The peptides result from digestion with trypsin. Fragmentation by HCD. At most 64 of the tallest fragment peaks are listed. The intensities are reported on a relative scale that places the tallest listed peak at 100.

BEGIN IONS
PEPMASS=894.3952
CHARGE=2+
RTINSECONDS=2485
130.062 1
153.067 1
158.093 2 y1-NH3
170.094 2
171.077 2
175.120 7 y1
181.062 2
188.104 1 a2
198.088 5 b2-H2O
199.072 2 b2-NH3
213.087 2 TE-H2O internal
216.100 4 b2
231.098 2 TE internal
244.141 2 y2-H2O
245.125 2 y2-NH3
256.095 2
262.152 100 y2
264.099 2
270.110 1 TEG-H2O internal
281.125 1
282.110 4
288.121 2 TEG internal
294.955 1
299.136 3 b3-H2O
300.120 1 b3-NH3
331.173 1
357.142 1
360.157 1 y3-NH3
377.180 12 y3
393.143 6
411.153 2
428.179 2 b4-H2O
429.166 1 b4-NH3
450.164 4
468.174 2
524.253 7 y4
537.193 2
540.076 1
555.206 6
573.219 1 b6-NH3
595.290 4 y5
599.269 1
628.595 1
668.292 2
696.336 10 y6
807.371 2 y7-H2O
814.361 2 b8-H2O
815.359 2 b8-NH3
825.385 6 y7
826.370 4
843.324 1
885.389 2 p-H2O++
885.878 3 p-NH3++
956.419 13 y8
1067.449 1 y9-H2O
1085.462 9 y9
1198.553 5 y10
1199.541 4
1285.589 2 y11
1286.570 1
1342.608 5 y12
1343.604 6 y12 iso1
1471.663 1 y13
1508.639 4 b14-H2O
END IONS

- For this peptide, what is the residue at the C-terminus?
  Arginine (R)

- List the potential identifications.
  1. QSTEGSLEMETAFN[+0.9840]SR (firm, 99%)